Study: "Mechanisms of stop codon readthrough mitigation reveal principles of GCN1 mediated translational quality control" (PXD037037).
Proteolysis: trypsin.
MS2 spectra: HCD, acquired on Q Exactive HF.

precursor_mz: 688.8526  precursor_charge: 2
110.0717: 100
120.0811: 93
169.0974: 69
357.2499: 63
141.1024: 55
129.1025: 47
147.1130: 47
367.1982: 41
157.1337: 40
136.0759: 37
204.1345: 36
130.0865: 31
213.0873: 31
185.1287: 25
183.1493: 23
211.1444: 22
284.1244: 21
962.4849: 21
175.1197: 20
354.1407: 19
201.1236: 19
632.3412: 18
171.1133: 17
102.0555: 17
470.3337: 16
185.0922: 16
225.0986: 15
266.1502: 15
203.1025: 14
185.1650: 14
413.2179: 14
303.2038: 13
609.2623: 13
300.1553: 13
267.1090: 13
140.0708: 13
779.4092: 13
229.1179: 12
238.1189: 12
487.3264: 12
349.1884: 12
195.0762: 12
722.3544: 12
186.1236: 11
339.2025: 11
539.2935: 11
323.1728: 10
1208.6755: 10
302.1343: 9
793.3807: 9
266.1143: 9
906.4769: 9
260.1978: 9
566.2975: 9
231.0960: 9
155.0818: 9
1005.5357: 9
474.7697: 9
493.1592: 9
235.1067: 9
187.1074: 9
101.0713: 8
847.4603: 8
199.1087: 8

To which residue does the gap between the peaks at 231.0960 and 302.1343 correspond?
Peak-to-peak difference 71.0383; matches alanine (A), residue mass 71.0371.

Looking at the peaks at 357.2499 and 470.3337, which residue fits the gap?
The residue mass of leucine or isoleucine (L/I) is 113.0841, which matches the gap of 113.0838.

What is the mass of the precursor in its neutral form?
The expression (m/z − 1.00728) × 2 evaluates to 1375.691 Da.

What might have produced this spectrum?
ETALDDFDLPIK
How sure: high, 99%

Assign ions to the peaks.
102.0555 is a1; 120.0811 is immonium F; 129.1025 is y1-18; 130.0865 is y1-17; 147.1130 is y1; 203.1025 is a2; 213.0873 is b2-18; 231.0960 is b2; 260.1978 is y2; 284.1244 is b3-18; 300.1553 is internal ALD; 302.1343 is b3; 357.2499 is y3; 470.3337 is y4; 493.1592 is internal DDFD; 847.4603 is y7; 962.4849 is y8

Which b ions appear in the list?
b2 and b3.

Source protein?
Vacuolar protein sorting-associated protein 13 (vps-13a, Q94010, Caenorhabditis elegans), residues 45 to 56.

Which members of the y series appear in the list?
y1, y2, y3, y4, y7 and y8.